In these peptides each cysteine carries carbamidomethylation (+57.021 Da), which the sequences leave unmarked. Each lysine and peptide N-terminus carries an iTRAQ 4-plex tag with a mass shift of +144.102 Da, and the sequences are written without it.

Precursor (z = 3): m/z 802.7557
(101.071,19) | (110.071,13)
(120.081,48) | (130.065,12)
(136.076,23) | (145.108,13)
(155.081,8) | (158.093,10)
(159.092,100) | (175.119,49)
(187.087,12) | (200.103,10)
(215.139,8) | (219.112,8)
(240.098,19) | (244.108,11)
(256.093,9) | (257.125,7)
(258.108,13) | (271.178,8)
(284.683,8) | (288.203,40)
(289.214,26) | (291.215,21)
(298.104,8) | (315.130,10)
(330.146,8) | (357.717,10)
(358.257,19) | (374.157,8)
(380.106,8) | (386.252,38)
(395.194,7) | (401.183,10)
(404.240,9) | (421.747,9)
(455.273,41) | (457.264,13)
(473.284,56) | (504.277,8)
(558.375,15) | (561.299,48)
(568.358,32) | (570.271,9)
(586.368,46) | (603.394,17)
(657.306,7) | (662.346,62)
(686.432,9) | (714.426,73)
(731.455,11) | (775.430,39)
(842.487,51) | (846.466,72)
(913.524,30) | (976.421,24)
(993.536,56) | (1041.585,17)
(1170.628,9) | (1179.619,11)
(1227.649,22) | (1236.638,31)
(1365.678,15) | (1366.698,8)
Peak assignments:
175.119,y1 +R
288.203,y2 +L
504.277,y4 +SE
561.299,y5 +G
662.346,y6 +T
775.430,y7 +L
846.466,y8 +A
993.536,y9 +F
1179.619,y10 +W
1236.638,y11 +G
1365.678,y12 +E
386.252,b3 +AGL
473.284,b4 +S
586.368,b5 +L
714.426,b6 +Q
842.487,b7 +Q
913.524,b8 +A
1041.585,b9 +Q
1170.628,b10 +E
1227.649,b11 +G
158.093,y1-NH3
271.178,y2-NH3
455.273,b4-H2O
568.358,b5-H2O
358.257,a3
558.375,a5
686.432,a6
200.103,QA internal
215.139,LT internal
219.112,FA internal
240.098,QE-H2O internal
244.108,GW internal
257.125,QQ internal
258.108,QE internal
315.130,QEG internal
101.071,imm(Q)
120.081,imm(F)
159.092,imm(W)
145.108,cleaved tag
Best candidate: AGLSLQQAQEGWFALTGSELR
Probability correct: 99%
PTMs: only the fixed ones; Molecular formula: C104[13C]3H168N29[15N]O33; Calculated monoisotopic mass: 2405.2461 Da; Mass error: -0.3 ppm; Explained intensity: 80%; Bond coverage: 17 of 20; Taxon: Mus musculus

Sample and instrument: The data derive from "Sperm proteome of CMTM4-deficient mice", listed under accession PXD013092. In terms of species, the sample is from Mus musculus. Recorded for this sample: material: sperm; itraq mix: Cmtm4 knockout and wild type. The enzyme used for digestion was trypsin. Instrument used: Q Exactive.